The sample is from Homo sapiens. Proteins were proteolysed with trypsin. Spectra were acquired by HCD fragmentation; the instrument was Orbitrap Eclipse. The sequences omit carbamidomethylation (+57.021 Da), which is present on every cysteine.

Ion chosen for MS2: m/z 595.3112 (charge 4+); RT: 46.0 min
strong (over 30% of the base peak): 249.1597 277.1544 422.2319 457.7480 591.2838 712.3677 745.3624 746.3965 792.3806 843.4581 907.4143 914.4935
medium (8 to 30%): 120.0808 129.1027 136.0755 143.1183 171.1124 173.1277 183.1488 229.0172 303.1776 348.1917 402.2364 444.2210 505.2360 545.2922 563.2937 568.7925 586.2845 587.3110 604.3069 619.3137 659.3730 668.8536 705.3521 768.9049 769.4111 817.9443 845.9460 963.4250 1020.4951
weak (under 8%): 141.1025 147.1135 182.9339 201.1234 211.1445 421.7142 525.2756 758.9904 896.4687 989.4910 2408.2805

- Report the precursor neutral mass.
  2377.216 Da, where the mass equals 4 times (m/z − 1.00728).

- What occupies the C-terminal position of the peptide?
  K (lysine).

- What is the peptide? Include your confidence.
  RASEFPGPLSVTSHGRPEAPGTK [99%]

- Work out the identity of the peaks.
  120.0808 immonium F | 129.1027 y1-H2O | 147.1135 y1 | 402.2364 y4 | 421.7142 b8^2+ | 444.2210 b4 | 525.2756 y10^2+ | 545.2922 y16^3+ | 563.2937 a5 | 568.7925 y11^2+ | 591.2838 b5 | 619.3137 y12^2+ | 668.8536 y13^2+ | 712.3677 y14^2+ | 745.3624 b7 | 768.9049 y15^2+ | 769.4111 y15^2+ M+1 | 845.9460 y17^2+
Apparently also in the isolation window: GIIDSTVSDQR (2+, m/z 595.80): 171.1124 b2 | 303.1776 y2 | 505.2360 y4 | 604.3069 y5 | 705.3521 y6 | 792.3806 y7 | 907.4143 y8 | 1020.4951 y9